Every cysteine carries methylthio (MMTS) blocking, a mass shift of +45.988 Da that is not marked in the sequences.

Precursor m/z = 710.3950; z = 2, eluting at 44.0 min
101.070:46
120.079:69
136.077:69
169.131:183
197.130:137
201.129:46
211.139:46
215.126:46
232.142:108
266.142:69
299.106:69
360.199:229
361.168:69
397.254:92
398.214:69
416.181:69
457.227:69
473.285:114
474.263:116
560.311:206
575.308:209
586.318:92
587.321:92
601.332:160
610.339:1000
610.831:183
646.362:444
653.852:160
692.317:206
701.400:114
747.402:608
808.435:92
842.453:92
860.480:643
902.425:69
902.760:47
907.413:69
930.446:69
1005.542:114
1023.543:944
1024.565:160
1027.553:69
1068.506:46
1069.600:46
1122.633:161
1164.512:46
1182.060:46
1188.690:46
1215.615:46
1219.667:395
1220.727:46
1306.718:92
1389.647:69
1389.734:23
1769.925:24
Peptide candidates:
  ISPVYLTATLEGR (confidence 99%)
Modifications: none
Calculated monoisotopic mass: 1418.7769 Da
Precursor mass error: -1.0 ppm
Matched intensity: 78%
Bonds covered: 10 of 12
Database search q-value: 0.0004
Source protein: polynucleotide adenylyltransferase (Tb03.27C5.810, Q57ZJ6)
Location: 255-267
Neutral mass: 1418.775 Da
Explained peaks:
ion	m/z
y2	232.142
y4	474.263
y5	575.308
y6	646.362
y7	747.402
y8	860.480
y9	1023.543
y10	1122.633
y11	1219.667
y11²⁺	610.339
y12	1306.718
y12²⁺	653.852
b2	201.129
b4	397.254
b5	560.311
b11	1188.690
y4-NH3	457.227
y8-H2O	842.453
y9-H2O	1005.542
y11-H2O²⁺	601.332
precursor-H2O²⁺	701.400
int PV-CO	169.131
int PV	197.130
int PVY	360.199
int PVYL	473.285
Imm-Y	136.077
y11²⁺ 13C	610.831

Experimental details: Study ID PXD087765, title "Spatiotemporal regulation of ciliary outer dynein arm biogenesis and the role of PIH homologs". The origin of the sample is Trypanosoma brucei. Sample details: genotype: PIH1D1 RNAi knockdown. Digestion enzyme: trypsin. Mass spectrometer used: TripleTOF 5600.